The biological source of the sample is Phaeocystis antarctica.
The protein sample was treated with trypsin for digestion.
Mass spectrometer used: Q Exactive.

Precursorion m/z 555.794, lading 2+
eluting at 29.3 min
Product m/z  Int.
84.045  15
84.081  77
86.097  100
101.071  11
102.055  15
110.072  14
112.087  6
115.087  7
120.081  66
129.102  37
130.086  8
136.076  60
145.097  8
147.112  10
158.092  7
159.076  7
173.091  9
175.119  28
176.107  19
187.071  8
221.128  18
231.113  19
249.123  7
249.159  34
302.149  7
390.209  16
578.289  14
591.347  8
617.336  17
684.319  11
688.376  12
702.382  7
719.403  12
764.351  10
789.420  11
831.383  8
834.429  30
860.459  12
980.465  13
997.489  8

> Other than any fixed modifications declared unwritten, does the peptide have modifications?
Negative.

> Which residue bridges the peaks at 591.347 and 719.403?
The distance between the peaks is 128.056, which fits the residue mass of glutamine (Q), 128.059.

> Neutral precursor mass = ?
1109.573 Da, i.e. (m/z − 1.00728) × 2.

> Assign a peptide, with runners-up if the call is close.
IYDQTLTTR
ID confidence: 0.99
Also possible: nothing close

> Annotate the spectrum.
86.097 is imm L/I; 136.076 is imm Y; 249.159 is a2+; 834.429 is y7+; 175.119 is y1+; 84.045 is imm Q-NH3; 980.465 is y8-NH3+; 719.403 is y6+; 101.071 is imm Q; 591.347 is y5+; 997.489 is y8+; 702.382 is y6-NH3+; 158.092 is y1-NH3+; 112.087 is imm R-NH3

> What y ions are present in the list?
y1, y5, y6, y7 and y8.

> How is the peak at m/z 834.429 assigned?
The signal at m/z 834.429 is annotated y7+: the last 7 residues (DQTLTTR), charge 1+.